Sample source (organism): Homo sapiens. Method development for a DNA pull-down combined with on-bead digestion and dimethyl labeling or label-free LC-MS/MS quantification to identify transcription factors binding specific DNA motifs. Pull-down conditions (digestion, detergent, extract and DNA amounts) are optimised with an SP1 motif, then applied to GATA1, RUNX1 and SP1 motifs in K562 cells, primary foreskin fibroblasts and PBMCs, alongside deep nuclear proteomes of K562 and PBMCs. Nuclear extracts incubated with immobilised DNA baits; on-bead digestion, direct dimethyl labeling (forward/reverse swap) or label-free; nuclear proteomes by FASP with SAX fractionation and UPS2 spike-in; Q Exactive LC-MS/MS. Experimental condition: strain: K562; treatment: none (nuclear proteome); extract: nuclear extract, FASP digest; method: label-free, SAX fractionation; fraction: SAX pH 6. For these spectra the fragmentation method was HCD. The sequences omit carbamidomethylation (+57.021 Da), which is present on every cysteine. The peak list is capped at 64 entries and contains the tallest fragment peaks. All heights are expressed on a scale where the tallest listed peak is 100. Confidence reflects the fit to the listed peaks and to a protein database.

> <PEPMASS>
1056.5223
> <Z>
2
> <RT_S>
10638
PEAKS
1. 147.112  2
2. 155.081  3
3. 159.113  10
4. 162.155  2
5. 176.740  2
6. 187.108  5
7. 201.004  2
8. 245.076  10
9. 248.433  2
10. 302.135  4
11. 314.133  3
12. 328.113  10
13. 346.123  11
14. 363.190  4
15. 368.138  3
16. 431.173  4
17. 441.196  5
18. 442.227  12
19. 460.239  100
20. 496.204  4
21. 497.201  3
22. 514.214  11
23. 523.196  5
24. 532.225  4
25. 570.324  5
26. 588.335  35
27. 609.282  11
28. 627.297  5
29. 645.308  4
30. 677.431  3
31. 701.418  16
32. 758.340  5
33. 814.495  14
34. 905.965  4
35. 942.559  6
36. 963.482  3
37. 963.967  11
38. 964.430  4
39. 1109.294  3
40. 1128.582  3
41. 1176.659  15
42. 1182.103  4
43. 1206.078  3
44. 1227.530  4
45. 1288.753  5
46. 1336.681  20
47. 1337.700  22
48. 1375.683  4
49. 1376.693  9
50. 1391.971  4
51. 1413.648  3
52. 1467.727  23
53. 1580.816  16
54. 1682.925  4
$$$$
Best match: SVDETLMCSFQILKPSEK (confidence 99%)
PTMs: only the fixed ones
Formula: C91H150N22O31S2
Mass error: +1.0 ppm
Bond coverage: 14 of 17
Precursor neutral mass: 2111.030 Da
Residues whose order the peaks leave open: S1-V2, S9-F10, S16-E17
Annotated peaks: 147.112: y(1), 159.113: a(2), 187.108: b(2), 245.076: int DE, 302.135: b(3), 314.133: int PSE, 328.113: int DET-H2O, 346.123: int DET, 363.190: y(3), 431.173: b(4), 442.227: y(4)-H2O, 460.239: y(4), 514.214: b(5)-H2O, 523.196: int CSFQ, 532.225: b(5), 570.324: y(5)-H2O, 588.335: y(5), 627.297: b(6)-H2O, 645.308: b(6), 701.418: y(6), 758.340: b(7)-H2O, 814.495: y(7), 905.965: y(15)++, 942.559: y(8), 963.482: y(16)++, 1176.659: y(10), 1336.681: y(11), 1467.727: y(12), 1580.816: y(13)